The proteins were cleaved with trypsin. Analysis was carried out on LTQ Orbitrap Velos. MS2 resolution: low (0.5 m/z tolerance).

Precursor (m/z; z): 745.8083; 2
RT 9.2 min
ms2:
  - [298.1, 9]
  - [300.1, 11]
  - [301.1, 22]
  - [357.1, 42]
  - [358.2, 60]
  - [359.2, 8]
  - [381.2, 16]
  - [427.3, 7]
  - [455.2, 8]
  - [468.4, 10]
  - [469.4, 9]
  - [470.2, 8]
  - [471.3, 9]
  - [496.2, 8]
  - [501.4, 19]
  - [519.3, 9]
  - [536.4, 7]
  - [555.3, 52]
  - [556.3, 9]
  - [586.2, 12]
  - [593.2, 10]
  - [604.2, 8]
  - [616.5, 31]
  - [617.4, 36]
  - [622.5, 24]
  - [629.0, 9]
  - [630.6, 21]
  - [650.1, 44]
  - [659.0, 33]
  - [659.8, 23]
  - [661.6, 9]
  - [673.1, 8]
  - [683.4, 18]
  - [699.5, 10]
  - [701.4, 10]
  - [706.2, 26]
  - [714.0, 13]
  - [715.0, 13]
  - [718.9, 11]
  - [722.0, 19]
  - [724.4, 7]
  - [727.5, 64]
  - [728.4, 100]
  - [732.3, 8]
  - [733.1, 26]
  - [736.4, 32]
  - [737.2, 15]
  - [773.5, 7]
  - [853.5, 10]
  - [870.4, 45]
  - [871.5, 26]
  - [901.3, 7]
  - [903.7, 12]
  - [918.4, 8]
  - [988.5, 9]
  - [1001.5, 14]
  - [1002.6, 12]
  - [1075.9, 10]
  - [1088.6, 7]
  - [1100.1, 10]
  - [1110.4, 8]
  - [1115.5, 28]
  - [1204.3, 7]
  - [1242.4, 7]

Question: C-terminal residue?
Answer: K = lysine.

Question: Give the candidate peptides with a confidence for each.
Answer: SSGGSNMEGESSYAK - 99%

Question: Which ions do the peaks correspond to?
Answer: y3 +YAK 381.2; y4 +S 468.4; y5 +S 555.3; y8 +EGE 870.4; y9 +M 1001.5; y9^2+ 501.4; y10 +N 1115.5; y13^2+ +GGS 659.0; b12 1110.4; y7-NH3 724.4; y12-NH3 1242.4; b5-H2O 358.2; b7-NH3 604.2; b8-H2O 732.3; b10-H2O 918.4; parent-H2O^2+ 736.4; b5-H2O M+1 359.2; y5 M+1 556.3; y8 M+1 871.5